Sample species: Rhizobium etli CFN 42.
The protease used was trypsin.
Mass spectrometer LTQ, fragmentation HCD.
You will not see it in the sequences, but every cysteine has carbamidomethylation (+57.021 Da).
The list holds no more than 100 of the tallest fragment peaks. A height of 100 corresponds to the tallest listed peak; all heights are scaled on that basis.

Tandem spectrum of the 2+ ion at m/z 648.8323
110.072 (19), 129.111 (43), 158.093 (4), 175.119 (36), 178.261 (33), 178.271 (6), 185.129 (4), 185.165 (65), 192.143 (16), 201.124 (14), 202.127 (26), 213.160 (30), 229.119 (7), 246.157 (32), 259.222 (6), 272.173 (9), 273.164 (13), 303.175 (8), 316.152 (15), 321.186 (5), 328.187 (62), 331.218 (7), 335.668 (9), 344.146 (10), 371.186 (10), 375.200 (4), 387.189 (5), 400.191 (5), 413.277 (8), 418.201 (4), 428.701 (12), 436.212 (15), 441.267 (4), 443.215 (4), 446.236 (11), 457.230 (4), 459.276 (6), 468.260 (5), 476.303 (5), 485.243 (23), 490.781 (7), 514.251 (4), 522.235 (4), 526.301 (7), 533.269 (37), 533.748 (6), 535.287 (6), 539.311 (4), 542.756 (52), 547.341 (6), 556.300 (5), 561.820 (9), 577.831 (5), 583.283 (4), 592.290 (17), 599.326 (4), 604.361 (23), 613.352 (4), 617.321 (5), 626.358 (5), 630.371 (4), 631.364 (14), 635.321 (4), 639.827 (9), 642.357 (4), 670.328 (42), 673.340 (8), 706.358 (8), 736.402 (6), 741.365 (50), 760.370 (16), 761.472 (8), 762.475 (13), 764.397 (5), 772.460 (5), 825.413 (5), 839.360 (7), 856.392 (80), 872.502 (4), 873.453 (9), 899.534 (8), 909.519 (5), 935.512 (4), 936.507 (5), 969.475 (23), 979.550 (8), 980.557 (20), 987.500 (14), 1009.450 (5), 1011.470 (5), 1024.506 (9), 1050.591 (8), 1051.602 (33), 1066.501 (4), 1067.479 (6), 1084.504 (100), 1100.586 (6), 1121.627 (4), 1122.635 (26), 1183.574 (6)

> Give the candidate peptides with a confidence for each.
* LVDIDAHSAEAR [almost certain, 99%]

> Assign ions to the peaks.
y(1)	175.119
y(2)	246.157
y(3)	375.200
y(4)	446.236
y(5)	533.269
y(6)	670.328
y(6)++	335.668
y(7)	741.365
y(7)++	371.186
y(8)	856.392
y(8)++	428.701
y(9)	969.475
y(9)++	485.243
y(10)	1084.504
y(10)++	542.756
y(11)	1183.574
y(11)++	592.290
b(2)	213.160
b(3)	328.187
b(4)	441.267
b(5)	556.300
b(7)	764.397
y(1)-NH3	158.093
y(8)-NH3	839.360
y(10)-H2O	1066.501
y(10)-NH3	1067.479
y(10)-H2O++	533.748
y(11)-H2O++	583.283
a(2)	185.165
a(4)	413.277
a(7)	736.402
precursor-H2O++	639.827
int. DI-CO	201.124
int. DI	229.119
int. DID	344.146
int. VDID	443.215
immonium H	110.072